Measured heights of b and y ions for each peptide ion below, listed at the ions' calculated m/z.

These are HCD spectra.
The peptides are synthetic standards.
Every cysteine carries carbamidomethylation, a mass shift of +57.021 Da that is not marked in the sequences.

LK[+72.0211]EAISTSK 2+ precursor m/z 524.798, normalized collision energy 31
147.11 11 y(1)
234.14 14 y(2)
314.21 42 b(2)
335.19 11 y(3)
368.20 1 y(7)++
422.22 30 y(4)
443.25 12 b(3)
451.75 1 b(8)++
468.26 20 y(8)++
514.29 8 b(4)
535.31 11 y(5)
606.35 31 y(6)
627.37 2 b(5)
714.40 1 b(6)
735.39 100 y(7)
935.50 32 y(8)

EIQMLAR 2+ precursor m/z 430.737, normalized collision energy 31
175.12 38 y(1)
243.13 14 b(2)
246.16 62 y(2)
309.67 4 y(5)++
359.24 55 y(3)
366.22 3 y(6)++
371.19 5 b(3)
490.28 80 y(4)
502.23 1 b(4)
618.34 100 y(5)
686.35 1 b(6)
731.42 3 y(6)

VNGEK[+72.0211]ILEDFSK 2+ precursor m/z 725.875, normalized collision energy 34
147.11 36 y(1)
214.12 23 b(2)
234.14 19 y(2)
271.14 18 b(3)
381.21 22 y(3)
496.24 37 y(4)
625.28 38 y(5)
738.37 100 y(6)
851.45 77 y(7)
1051.57 41 y(8)
1237.63 28 y(10)

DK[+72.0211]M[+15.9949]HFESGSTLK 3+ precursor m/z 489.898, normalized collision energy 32
147.11 100 y(1)
224.64 1 y(4)++
260.20 15 y(2)
296.67 1 y(6)++
300.63 1 b(4)++
316.15 10 b(2)
361.24 4 y(3)
374.16 2 b(5)++
434.72 1 y(8)++
438.68 1 b(6)++
448.28 7 y(4)
463.19 3 b(3)
482.20 2 b(7)++
503.25 16 y(9)++
505.30 21 y(5)
576.77 16 y(10)++
592.33 42 y(6)
600.24 11 b(4)
661.29 1 b(11)++
676.83 11 y(11)++
721.37 12 y(7)
868.44 18 y(8)
876.36 3 b(6)
1005.50 1 y(9)

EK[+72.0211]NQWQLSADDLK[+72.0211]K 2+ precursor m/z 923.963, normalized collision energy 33
147.11 34 y(1)
330.17 35 b(2)
347.23 88 y(2)
444.21 16 b(3)
460.31 43 y(3)
572.27 16 b(4)
575.34 29 y(4)
690.37 32 y(5)
758.35 16 b(5)
761.40 36 y(6)
848.44 100 y(7)
886.41 6 b(6)
961.52 88 y(8)
1089.58 44 y(9)
1275.66 63 y(10)
1403.72 7 y(11)
1517.76 21 y(12)

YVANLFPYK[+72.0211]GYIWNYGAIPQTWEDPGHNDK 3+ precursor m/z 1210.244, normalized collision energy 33
147.11 1 y(1)
262.14 1 y(2)
263.14 16 b(2)
334.18 7 b(3)
376.18 5 y(3)
448.22 7 b(4)
513.24 7 y(4)
561.30 10 b(5)
570.26 4 y(5)
599.76 1 y(10)++
667.32 100 y(6)
708.37 5 b(6)
712.32 8 y(12)++
782.34 8 y(7)
805.42 1 b(7)
911.39 7 y(8)
1097.46 7 y(9)
1168.60 2 b(9)
1198.51 9 y(10)
1225.63 1 b(10)
1326.57 1 y(11)
1388.69 1 b(11)
1423.62 46 y(12)
1481.71 1 b(24)++
1501.77 1 b(12)
1536.71 3 y(13)
1607.74 2 y(14)
1664.77 4 y(15)
1827.83 1 y(16)
1941.87 1 y(17)

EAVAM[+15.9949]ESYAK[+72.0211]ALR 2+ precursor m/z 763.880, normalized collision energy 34
175.12 28 y(1)
201.09 77 b(2)
288.20 14 y(2)
300.16 27 b(3)
359.24 29 y(3)
371.19 7 b(4)
518.23 2 b(5)
559.36 23 y(4)
578.79 3 y(9)++
630.39 41 y(5)
793.46 48 y(6)
880.49 89 y(7)
1009.53 100 y(8)
1156.57 25 y(9)
1227.60 29 y(10)
1326.67 3 y(11)

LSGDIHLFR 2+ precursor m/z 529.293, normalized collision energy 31
175.12 36 y(1)
201.12 33 b(2)
258.14 2 b(3)
286.67 50 y(4)++
312.16 10 b(6)++
322.19 1 y(2)
343.21 18 y(5)++
373.17 21 b(4)
429.24 1 y(7)++
435.27 50 y(3)
442.24 1 b(8)++
486.26 4 b(5)
572.33 100 y(4)
623.31 6 b(6)
685.41 57 y(5)
800.44 1 y(6)
857.46 1 y(7)
883.47 1 b(8)

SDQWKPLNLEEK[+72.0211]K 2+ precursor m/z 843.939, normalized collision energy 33
147.11 28 y(1)
203.07 12 b(2)
331.12 42 b(3)
347.23 27 y(2)
476.27 10 y(3)
517.20 18 b(4)
585.84 6 y(9)++
718.40 6 y(5)
832.44 7 y(6)
945.53 4 y(7)
969.48 3 b(8)
1042.58 100 y(8)
1170.67 25 y(9)
1211.61 3 b(10)
1356.75 6 y(10)